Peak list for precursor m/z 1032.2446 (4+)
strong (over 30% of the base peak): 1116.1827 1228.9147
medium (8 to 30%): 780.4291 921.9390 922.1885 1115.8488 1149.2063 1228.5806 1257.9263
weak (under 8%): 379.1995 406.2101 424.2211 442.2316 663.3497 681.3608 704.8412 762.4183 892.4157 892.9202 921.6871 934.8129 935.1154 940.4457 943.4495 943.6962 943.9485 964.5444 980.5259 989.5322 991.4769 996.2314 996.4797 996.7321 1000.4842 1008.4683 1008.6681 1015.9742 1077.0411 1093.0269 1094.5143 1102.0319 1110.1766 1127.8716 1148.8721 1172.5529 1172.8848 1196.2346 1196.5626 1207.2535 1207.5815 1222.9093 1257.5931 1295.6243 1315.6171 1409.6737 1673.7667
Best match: SGPLSPAAVPGN(-nh3)QM(ox)PPRPPSGQSDSIMHPSMNQSSIAQDR, probability 5% or SGPLSPAAVPGNQMPPRPPSGQ(-nh3)SDSIM(ox)HPSMNQSSIAQDR, probability 5% or SGPLSPAAVPGNQ(-nh3)M(ox)PPRPPSGQSDSIMHPSMNQSSIAQDR, probability 5% or SGPLSPAAVPGNQM(ox)PPRPPSGQ(-nh3)SDSIMHPSMNQSSIAQDR, probability 5%
The doubt is over which residue is modified.
Fragment annotation for the leading candidate: 424.2211 b5-H2O+ | 442.2316 b5+ | 663.3497 b8-H2O+ | 681.3608 b8+ | 762.4183 b9-H2O+ | 780.4291 b9+ | 892.4157 y16-H2O++ | 892.9202 y16-NH3++ | 996.2314 y38++++ | 996.4797 y38++++ iso1 | 996.7321 y38++++ iso2 | 1000.4842 y9-H2O+ | 1116.1827 y31+++ | 1149.2063 y32+++ | 1172.8848 y33+++ | 1196.5626 y34+++ | 1228.9147 y35+++ | 1257.9263 y36+++ | 1295.6243 y37+++ | 1315.6171 y12-H2O+ | 1673.7667 y31++

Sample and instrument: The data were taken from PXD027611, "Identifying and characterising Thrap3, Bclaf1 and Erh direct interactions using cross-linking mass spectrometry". The sample was prepared from Mus musculus. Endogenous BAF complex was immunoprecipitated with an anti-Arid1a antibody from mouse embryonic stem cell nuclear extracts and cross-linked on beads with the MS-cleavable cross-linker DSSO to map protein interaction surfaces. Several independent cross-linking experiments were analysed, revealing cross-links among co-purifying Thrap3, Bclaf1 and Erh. Sample conditions: strain: mouse embryonic stem cells; material: nuclear extract; treatment: DSSO cross-linking; extract: anti-ARID1A immunoprecipitation, high-pH reversed-phase fractionated. The peptides come from proteins digested with trypsin. Instrument: Orbitrap Fusion Lumos (fragmentation by CID).